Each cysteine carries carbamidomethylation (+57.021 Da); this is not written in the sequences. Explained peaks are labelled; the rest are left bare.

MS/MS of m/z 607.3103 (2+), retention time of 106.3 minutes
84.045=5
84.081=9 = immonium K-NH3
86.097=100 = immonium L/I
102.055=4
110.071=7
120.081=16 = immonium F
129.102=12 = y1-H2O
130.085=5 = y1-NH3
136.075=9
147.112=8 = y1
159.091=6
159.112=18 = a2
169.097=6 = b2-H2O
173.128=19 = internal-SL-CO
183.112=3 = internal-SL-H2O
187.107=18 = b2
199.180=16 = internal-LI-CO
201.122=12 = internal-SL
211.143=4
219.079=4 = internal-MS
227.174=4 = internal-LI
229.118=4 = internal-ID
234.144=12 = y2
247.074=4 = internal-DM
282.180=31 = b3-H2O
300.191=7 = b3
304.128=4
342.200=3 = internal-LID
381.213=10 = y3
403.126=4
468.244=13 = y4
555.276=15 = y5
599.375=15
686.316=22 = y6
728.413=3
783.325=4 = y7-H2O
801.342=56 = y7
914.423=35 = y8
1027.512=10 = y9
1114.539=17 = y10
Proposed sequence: VSLIDMSSFSK [99%]
Chemical formula: C53H88N12O18S
Calculated mass: 1212.6060 Da
Backbone bonds with an ion: 10 of 10

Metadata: Sample organism: Mytilus edulis. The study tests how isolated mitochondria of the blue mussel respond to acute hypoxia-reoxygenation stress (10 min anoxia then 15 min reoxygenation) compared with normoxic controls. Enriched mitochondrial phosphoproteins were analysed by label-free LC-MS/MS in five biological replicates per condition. The sample: material: digestive gland mitochondria; extract: phosphoprotein enrichment; treatment: hypoxia-reoxygenation (10 min anoxia, 15 min reoxygenation). For digestion, trypsin was used. The mass spectrometer was Q Exactive.